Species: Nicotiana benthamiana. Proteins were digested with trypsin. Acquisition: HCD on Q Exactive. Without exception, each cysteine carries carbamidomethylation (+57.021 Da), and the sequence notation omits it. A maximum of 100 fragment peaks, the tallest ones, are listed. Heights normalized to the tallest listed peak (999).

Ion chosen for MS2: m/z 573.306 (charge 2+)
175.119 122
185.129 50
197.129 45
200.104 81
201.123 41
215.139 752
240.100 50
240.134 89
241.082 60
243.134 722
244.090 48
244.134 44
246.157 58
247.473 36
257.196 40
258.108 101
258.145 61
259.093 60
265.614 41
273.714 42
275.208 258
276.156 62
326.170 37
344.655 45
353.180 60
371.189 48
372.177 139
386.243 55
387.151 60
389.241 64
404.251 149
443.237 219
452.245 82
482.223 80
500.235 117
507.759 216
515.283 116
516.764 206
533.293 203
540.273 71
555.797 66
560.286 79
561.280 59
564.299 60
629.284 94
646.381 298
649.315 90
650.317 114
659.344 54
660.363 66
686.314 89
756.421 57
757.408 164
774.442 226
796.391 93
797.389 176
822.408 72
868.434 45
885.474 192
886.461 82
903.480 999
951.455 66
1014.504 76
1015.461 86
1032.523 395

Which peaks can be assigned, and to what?
  215.139 a2+
  240.100 int. EQ-H2O
  241.082 int. EE-H2O
  243.134 b2+
  257.196 y2-H2O+
  258.108 int. EQ
  258.145 y4-H2O++
  259.093 int. EE
  275.208 y2+
  372.177 b3+
  386.243 y3-H2O+
  387.151 int. EEQ
  404.251 y3+
  443.237 y7-H2O++
  452.245 y7++
  482.223 b4-H2O+
  500.235 b4+
  507.759 y8-H2O++
  515.283 y4-H2O+
  516.764 y8++
  533.293 y4+
  564.299 precursor-H2O++
  646.381 y5+
  756.421 y6-H2O+
  757.408 y6-NH3+
  774.442 y6+
  885.474 y7-H2O+
  886.461 y7-NH3+
  903.480 y7+
  1014.504 y8-H2O+
  1032.523 y8+

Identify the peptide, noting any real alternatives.
LEEQLEEKK
Posterior probability: 99%

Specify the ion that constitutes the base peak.
m/z 903.480 = y7+; the last 7 residues (EQLEEKK), charge 1+.

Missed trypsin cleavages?
The enzyme failed to cut after K8, giving a count of 1.

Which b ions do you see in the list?
b2, b3 and b4.